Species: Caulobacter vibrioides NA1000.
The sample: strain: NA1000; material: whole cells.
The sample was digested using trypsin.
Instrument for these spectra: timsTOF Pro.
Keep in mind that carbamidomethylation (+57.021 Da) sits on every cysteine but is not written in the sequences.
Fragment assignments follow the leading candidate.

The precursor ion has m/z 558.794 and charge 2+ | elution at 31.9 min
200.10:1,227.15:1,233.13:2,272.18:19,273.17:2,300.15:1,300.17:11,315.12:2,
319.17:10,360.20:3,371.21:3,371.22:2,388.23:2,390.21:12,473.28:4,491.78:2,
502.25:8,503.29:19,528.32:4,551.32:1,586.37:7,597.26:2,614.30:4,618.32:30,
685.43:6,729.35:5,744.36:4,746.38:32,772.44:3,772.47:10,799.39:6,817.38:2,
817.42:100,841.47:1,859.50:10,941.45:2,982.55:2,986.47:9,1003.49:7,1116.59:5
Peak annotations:
- y3 +GSR, 319.17
- y4 +A, 390.21
- y5 +L, 503.29
- y6 +D, 618.32
- y7 +Q, 746.38
- y8 +A, 817.42
- y9 +W, 1003.49
- y9^2, 502.25
- b2 +LW, 300.17
- b3 +A, 371.21
- b5 +QD, 614.30
- y7-NH3, 729.35
- y9-NH3, 986.47
- b5-NH3, 597.26
- a2, 272.18
- parent, 1116.59
- int. DLA, 300.15
Rank 1: LWAQDLAGSR - 0.99
PTMs: none
Elemental formula: C49H77N15O15
Theoretical neutral mass: 1115.5724 Da
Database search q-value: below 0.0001
From protein: Argininosuccinate lyase (argH, Q9A683)
Taxon: Caulobacter vibrioides
Measured neutral mass: 1115.573 Da
Order not shown by the fragments: G8-R10